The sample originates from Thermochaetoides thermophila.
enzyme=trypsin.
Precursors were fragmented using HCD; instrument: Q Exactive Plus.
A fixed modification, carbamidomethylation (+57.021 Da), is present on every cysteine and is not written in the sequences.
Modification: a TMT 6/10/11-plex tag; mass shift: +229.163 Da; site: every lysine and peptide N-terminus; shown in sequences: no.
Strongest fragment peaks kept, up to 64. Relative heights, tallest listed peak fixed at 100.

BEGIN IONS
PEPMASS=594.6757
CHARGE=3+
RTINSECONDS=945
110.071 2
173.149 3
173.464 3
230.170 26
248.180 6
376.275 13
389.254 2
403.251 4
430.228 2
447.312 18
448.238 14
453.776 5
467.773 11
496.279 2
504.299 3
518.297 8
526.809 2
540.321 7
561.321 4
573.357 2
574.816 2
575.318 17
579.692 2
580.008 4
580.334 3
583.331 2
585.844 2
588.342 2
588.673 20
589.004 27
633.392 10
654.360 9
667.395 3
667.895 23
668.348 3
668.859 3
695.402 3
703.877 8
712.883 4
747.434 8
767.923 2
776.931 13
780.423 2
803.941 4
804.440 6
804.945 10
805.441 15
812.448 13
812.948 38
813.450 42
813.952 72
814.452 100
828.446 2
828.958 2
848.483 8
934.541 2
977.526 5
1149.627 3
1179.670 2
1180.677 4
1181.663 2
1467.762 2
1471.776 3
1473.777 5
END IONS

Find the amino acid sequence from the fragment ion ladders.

The 3+ precursor at m/z 594.6757 corresponds to a neutral mass of 1781.005 Da.

For the y series, read from the C-terminus and start from water plus a proton (19.018):
y1 376.275: +357.257 = K(+229.16)
y2 447.312: +71.037 = A
y3 633.392: +186.080 = W
y4 747.434: +114.042 = N
y5 848.483: +101.049 = T
y6 977.526: +129.043 = E
From the last y ion up to MH+: 804.49 = residues left unassigned

Reading from the N-terminal end, the b series starts at a proton (1.007):
b ion 448.238: +447.231 = a mass that would fit A + M(+15.99), or M + S, after taking off the terminal +229.16
b ion 934.541: +486.303 = a mass that would fit E + K(+229.16)
b ion 1149.627: +215.086 = a mass that would fit N + T, or Q + S
Spacing between the final b ion and MH+ minus water: 614.37 = residues left unassigned

Across the two ladders, b 448.238 to the complement of y 977.526: 357.26 = K(+229.16)

Partial sequence: <gap 447.231>KETNWAK.

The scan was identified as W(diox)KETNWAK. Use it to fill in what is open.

447.231: (tmt)-W(diox), 447.232 by calculation
Total: 1781.008 Da calculated, 1781.005 Da from the precursor.

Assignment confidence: 0.90
Peaks accounted for:
y1: 376.275
y2: 447.312
y3: 633.392
y4: 747.434
y5: 848.483
y6: 977.526
y7²⁺: 667.895
b1: 448.238
b2²⁺: 403.251
b3: 934.541
b3²⁺: 467.773
b4²⁺: 518.297
b5: 1149.627
b5²⁺: 575.318
b7²⁺: 703.877
parent-H2O³⁺: 588.673
parent-NH3³⁺: 589.004
tag ion: 230.170